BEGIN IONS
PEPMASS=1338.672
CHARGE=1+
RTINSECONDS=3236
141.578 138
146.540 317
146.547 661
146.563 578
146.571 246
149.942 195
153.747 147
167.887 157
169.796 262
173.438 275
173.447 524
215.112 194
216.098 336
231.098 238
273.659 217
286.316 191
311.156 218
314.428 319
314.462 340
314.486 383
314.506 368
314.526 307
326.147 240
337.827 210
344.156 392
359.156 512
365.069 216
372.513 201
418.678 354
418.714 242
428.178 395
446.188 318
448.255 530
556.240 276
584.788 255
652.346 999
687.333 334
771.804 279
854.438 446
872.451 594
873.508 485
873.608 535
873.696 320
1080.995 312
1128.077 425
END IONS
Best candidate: TEQSQIKGYVW (firm)
Mods: none
Theoretical neutral mass: 1337.6616 Da
Matched intensity: 32%
Protein match: Gamma-secretase subunit PEN-2 (PSENEN, Q9NZ42)
Protein positions: 48-58
Organism: Homo sapiens
Residues whose order the peaks leave open: T1-E2, Q5-I6, K7-G8, Y9-W11
Assigned peaks: 652.346 is y5, 872.451 is b8, 448.255 is internal KGYV, 359.156 is b3, 854.438 is b8-18, 344.156 is internal QSQ, 687.333 is b6, 446.188 is b4, 556.240 is b5-18, 326.147 is internal QSQ-18, 231.098 is b2

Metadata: Sample origin: Homo sapiens. Peptides analyzed as is, no protease digest. Mass spectrometer: Orbitrap Fusion.